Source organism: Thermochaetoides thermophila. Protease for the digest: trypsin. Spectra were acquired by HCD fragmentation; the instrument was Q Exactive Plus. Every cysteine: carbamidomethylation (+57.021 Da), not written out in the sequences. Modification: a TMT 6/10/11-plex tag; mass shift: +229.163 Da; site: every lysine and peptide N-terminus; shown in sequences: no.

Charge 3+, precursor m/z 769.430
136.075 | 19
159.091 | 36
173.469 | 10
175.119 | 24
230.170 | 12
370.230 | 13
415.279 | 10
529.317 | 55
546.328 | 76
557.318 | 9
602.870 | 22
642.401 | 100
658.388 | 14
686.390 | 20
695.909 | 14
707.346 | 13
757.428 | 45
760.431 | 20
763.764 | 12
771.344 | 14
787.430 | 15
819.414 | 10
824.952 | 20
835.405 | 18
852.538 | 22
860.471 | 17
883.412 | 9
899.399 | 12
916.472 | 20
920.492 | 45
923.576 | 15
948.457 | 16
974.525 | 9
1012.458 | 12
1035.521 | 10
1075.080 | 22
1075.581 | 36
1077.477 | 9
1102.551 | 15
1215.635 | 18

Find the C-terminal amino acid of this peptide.
Arginine (R)

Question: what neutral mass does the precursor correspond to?
Result 2305.268 Da; calc: (m/z − 1.00728) × 3.

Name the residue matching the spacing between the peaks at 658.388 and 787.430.
The gap equals 129.042 and corresponds to glutamate (E), which has a residue mass of 129.043.

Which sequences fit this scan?
LKEFDLWEEAVELAR (almost certain)

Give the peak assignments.
y1	175.119
y6	658.388
y7	787.430
y8	916.472
y9	1102.551
y10	1215.635
b3(2+)	415.279
b5(2+)	546.328
b6(2+)	602.870
b7(2+)	695.909
b8(2+)	760.431
b9(2+)	824.952
b10(2+)	860.471
b12(2+)	974.525
Imm-W	159.091
intact tag	230.170
Probably mixed in: IADIPLANQEEFDM[Oxidation]WLR [z=3] - b3 529.317, b4 642.401, b6 852.538, y6 883.412, b7 923.576, y7 1012.458